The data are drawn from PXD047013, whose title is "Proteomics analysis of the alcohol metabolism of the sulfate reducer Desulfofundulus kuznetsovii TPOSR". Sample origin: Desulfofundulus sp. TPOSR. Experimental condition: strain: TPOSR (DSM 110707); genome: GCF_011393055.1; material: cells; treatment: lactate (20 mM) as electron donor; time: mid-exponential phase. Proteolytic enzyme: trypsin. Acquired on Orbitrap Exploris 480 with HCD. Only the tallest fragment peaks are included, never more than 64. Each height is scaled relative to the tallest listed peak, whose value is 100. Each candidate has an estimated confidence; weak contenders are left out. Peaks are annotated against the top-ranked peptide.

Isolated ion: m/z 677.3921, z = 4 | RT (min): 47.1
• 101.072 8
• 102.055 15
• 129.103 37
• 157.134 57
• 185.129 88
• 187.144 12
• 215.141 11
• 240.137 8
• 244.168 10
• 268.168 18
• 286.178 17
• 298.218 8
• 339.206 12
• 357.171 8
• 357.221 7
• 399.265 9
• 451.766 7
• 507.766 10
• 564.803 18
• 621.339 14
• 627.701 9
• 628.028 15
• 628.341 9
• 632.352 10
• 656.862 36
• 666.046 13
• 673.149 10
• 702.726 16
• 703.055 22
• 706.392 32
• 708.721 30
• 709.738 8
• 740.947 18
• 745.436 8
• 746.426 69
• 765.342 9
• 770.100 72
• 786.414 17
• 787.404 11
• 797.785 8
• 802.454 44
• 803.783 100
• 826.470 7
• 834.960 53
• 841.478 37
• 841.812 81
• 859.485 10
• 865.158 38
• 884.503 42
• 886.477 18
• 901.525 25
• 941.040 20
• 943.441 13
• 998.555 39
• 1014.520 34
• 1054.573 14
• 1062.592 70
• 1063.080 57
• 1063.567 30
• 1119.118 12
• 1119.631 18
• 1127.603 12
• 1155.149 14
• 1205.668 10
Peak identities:
564.803,y11^2+
621.339,y12^2+ +L
656.862,y13^2+ +A
706.392,y14^2+ +V
834.960,y16^2+ +EK
884.503,y17^2+ +V
941.040,y18^2+ +L
627.701,y18^3+
998.555,y19^2+ +D
666.046,y19^3+
1062.592,y20^2+ +Q
708.721,y20^3+
1119.118,y21^2+ +I
746.426,y21^3+
770.100,y22^3+ +A
803.783,y23^3+ +T
841.478,y24^3+ +L
865.158,y25^3+ +A
185.129,b2 +IA
298.218,b3 +L
399.265,b4 +T
826.470,b8
157.134,a2
187.144,int. LT-CO
215.141,int. LT
268.168,int. ALT-H2O
286.178,int. ALT
101.072,immonium Q
102.055,immonium E
841.812,y24^3+ M+1
Best hit: IALTAIQDLVEKVALAQNGVREAGAR - 99%
Mods: none
Theoretical neutral mass: 2705.5188 Da
Precursor error: +7.6 ppm
Bond coverage: 14 of 25
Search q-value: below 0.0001
Precursor neutral mass: 2705.539 Da
Residues whose order the peaks leave open: E11-K12, A16-R26